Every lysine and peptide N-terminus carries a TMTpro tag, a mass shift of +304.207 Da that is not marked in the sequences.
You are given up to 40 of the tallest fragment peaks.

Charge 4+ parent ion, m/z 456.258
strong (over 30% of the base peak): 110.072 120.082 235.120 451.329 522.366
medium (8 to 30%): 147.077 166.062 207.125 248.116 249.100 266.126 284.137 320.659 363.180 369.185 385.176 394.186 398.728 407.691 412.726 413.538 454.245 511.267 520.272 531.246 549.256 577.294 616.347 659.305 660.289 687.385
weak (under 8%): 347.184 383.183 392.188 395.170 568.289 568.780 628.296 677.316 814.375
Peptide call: SSHAHTNNFAK, probability 99%
Calculated monoisotopic mass: 1820.9779 Da | Matched intensity: 50% | Backbone bonds with an ion: 7 of 10 | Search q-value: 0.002 | Species: Mus musculus | Order taken from the database: S1-H3, T6-N7
Matched peaks:
451.329  y1
522.366  y2
616.347  b3
687.385  b4
412.726  b5 2+
520.272  b7 2+
347.184  b7 3+
577.294  b8 2+
454.245  b6-H2O 2+
511.267  b7-H2O 2+
568.289  b8-H2O 2+
568.780  b8-NH3 2+
110.072  immonium H
120.082  immonium F

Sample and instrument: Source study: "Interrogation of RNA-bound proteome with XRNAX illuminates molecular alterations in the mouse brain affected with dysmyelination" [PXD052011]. Species of origin: Mus musculus. Trizol phase separation; XRNAX interphase extraction after 254 nm UV crosslinking, silica purification, RNase A; trypsin digestion, on-column TMT labelling, high-pH fractionation; nano-LC PepMap C18, Q Exactive HF-X, HCD, data-dependent acquisition. Recorded for this sample: material: whole brain. Protein cleavage by trypsin. Mass spectrometer: Q Exactive HF-X. Fragmentation method: HCD.